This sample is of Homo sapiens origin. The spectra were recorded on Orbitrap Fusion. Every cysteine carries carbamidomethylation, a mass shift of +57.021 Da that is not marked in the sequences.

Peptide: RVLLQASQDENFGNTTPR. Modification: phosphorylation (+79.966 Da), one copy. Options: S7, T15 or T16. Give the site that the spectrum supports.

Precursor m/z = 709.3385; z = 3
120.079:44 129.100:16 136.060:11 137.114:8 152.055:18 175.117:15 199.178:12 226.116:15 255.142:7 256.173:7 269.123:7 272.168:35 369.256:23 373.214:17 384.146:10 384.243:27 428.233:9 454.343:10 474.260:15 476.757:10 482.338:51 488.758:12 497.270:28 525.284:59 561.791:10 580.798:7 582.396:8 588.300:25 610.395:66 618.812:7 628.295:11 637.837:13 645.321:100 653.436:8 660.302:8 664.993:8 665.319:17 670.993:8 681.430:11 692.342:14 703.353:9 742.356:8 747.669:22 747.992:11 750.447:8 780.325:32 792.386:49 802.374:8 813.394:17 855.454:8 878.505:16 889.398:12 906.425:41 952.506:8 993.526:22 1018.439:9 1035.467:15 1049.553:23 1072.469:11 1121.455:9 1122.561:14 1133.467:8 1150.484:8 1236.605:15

Supporting ion data: y6 at 645.321, y7 at 792.386 and y8 at 906.425. Fit: S7, not T15. S7, not T16, is consistent with y6 at 645.321, y7 at 792.386 and y8 at 906.425. The modification is assigned to S7: RVLLQAS(+79.97)QDENFGNTTPR.

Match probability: 0.99
Interpreted peaks:
645.321 y6
610.395 b5
482.338 b4
792.386 y7
120.079 b2-NH3²⁺
906.425 y8
272.168 y2
497.270 b9-H3PO4²⁺
588.300 y5
369.256 b3
993.526 b9-H3PO4
373.214 y3
878.505 b8-H3PO4
474.260 y4
1236.605 b11-H3PO4
1035.467 y9
175.117 y1
1122.561 b10-H3PO4
692.342 b12-H3PO4²⁺
889.398 y8-NH3
628.295 y6-NH3
681.430 b6
454.343 a4
561.791 b10-H3PO4²⁺
1018.439 y9-NH3
1133.467 y10-NH3
750.447 b7-H3PO4
582.396 a5
1150.484 y10
653.436 a6
618.812 b11-H3PO4²⁺
256.173 b2
255.142 y2-NH3